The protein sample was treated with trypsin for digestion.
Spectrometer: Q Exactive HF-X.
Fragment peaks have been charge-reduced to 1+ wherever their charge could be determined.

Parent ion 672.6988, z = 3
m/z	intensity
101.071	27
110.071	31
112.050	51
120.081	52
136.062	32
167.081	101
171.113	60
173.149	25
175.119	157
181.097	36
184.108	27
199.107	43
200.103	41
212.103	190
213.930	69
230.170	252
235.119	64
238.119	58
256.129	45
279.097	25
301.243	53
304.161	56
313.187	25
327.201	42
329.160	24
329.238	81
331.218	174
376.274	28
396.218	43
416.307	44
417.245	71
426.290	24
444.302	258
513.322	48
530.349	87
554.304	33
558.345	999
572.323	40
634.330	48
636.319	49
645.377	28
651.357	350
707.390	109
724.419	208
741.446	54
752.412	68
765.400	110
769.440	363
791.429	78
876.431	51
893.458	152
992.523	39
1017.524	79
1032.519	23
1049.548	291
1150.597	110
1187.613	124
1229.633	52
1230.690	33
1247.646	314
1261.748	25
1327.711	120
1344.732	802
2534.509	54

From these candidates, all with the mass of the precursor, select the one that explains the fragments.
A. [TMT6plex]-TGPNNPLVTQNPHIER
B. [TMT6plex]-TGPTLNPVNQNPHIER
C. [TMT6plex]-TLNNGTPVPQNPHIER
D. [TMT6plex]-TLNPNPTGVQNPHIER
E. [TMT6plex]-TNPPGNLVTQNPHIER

The answer is D. Matched b and y ions per candidate: 8 for A, 8 for B, 10 for C, 15 for D and 8 for E.

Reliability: 99%
Assignments: 101.071 = imm Q; 110.071 = imm H; 171.113 = internal PT-28; 175.119 = y_1; 181.097 = internal PT-18; 184.108 = internal NP-28; 199.107 = internal PT; 212.103 = internal NP; 230.170 = cleaved tag; 235.119 = internal PH; 238.119 = internal PTG-18; 256.129 = internal PTG; 304.161 = y_2; 331.218 = b_1; 416.307 = a_2; 417.245 = y_3; 426.290 = b_2-18; 444.302 = b_2; 530.349 = a_3; 554.304 = y_4; 558.345 = b_3; 634.330 = y_5-17; 651.357 = y_5; 741.446 = a_5; 752.412 = b_5-17; 765.400 = y_6; 769.440 = b_5; 876.431 = y_7-17; 893.458 = y_7; 992.523 = y_8; 1032.519 = y_9-17; 1049.548 = y_9; 1150.597 = y_10; 1229.633 = y_11-18; 1247.646 = y_11